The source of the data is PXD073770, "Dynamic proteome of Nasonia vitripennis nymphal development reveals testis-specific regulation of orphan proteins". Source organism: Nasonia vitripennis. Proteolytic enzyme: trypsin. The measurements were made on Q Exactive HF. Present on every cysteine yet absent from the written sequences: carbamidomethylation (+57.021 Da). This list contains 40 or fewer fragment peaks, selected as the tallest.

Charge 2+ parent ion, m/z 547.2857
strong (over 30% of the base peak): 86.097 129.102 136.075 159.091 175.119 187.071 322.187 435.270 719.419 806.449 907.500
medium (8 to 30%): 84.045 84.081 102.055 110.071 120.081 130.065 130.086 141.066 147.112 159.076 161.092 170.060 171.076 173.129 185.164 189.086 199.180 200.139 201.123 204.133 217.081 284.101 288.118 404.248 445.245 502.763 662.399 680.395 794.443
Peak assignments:
175.12 → y1 +R
322.19 → y2 +F
435.27 → y3 +I
662.40 → y5 +NL
719.42 → y6 +G
806.45 → y7 +S
907.50 → y8 +T
187.07 → b2 +AD
288.12 → b3 +T
445.25 → y8-H2O++
502.76 → y9-H2O++
159.08 → a2
161.09 → int. TS-CO
171.08 → int. TS-H2O
189.09 → int. TS
217.08 → int. DT
86.10 → immonium L/I
120.08 → immonium F
Hits:
- ADTSGNLIFR (prob. 99%)
Calculated monoisotopic mass: 1092.5564 Da; Backbone bonds with an ion: 7 of 9; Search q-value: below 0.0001; Protein: Succinyl-CoA:3-ketoacid-coenzyme A transferase (A0A7M7LMG6); Position in protein: 233-242; Species: Nasonia vitripennis